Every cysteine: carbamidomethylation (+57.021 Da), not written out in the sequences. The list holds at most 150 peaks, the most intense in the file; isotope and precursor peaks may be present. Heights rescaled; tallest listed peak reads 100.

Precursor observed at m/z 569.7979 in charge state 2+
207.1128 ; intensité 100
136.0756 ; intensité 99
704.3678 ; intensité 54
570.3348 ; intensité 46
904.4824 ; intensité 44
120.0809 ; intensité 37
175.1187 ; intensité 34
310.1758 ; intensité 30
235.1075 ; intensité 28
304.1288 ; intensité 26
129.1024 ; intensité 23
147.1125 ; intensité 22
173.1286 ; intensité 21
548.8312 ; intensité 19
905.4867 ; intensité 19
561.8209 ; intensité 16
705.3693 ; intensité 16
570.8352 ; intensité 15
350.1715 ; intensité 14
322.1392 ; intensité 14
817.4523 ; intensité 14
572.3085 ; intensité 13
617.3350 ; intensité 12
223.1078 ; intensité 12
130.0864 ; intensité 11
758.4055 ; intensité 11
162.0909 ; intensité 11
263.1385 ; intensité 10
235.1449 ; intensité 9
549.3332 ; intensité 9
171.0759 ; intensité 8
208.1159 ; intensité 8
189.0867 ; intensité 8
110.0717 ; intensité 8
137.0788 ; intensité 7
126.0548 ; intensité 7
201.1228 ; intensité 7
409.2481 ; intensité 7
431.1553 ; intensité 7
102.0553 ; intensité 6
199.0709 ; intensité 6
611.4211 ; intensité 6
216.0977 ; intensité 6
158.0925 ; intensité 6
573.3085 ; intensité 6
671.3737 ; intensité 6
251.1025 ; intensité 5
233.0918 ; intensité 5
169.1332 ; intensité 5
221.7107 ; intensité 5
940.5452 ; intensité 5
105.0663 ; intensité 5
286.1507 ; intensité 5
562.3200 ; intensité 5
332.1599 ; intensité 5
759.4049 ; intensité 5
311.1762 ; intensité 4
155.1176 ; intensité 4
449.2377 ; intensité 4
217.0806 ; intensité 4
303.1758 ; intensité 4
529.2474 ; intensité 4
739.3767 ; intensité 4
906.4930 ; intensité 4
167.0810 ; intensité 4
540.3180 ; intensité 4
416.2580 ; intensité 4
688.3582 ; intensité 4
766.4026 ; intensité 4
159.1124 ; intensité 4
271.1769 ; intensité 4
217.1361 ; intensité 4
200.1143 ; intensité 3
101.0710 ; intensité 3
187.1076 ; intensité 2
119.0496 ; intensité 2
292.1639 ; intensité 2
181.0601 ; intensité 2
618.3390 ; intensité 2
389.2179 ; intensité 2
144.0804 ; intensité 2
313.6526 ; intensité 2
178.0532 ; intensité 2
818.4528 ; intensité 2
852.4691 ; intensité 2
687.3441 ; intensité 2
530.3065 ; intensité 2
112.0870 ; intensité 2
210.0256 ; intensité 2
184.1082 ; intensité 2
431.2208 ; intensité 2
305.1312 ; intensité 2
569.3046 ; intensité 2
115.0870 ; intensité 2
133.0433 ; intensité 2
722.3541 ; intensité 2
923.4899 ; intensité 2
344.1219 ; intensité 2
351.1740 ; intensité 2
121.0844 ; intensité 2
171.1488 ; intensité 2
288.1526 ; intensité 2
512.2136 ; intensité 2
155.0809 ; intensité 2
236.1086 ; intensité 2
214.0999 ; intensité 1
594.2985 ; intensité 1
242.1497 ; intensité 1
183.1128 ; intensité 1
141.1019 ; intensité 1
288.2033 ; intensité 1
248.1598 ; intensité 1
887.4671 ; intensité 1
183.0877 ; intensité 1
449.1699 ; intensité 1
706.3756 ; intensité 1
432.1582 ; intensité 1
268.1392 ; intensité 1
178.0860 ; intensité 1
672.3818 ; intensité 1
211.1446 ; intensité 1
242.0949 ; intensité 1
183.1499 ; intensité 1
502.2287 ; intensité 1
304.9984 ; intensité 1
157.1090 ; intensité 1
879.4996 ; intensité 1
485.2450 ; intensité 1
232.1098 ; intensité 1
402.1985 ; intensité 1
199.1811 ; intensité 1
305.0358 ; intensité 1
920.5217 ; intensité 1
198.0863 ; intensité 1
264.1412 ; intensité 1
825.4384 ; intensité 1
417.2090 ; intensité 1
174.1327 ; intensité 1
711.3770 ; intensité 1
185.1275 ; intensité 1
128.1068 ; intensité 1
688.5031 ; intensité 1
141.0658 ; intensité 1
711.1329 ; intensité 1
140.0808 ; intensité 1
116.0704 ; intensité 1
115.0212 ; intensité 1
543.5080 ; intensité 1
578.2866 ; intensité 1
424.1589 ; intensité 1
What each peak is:
101.0710	Imm-Q
112.0870	Imm-R-NH3
120.0809	Imm-F
121.0844	Imm-F 13C
157.1090	y1-H2O
158.0925	y1-NH3
173.1286	internal SI-CO
174.1327	internal SI-CO 13C
175.1187	y1
183.1128	internal SI-H2O
201.1228	internal SI
207.1128	a2
208.1159	a2 13C
235.1075	b2
236.1086	b2 13C
242.1497	internal LQ
286.1507	y2-NH3
288.1526	internal SIS
303.1758	y2
304.1288	b3-H2O
305.1312	b3-H2O 13C
322.1392	b3
402.1985	internal ISSN
416.2580	y3
417.2090	b4-H2O
530.3065	y4
617.3350	y5
618.3390	y5 13C
687.3441	y6-NH3
704.3678	y6
705.3693	y6 13C
706.3756	y6 13C2
817.4523	y7
818.4528	y7 13C
904.4824	y8
905.4867	y8 13C
906.4930	y8 13C2
Candidates:
* SFSISSNLQR | high, 99%
Molecular formula: C48H79N15O17 | Calculated mass: 1137.5778 Da | Error: +3.0 ppm | Intensity explained: 43% | Precursor neutral mass: 1137.581 Da | Residues the ladder does not order: S1-F2

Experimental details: Sample: Homo sapiens. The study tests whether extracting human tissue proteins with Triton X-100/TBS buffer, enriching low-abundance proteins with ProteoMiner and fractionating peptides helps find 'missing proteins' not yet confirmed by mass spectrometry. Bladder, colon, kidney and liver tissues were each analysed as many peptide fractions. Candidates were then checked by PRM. Experimental condition: material: colon tissue; method: LC-MS/MS, Q Exactive HF. The digesting enzyme was trypsin. Fragment ions were generated by HCD.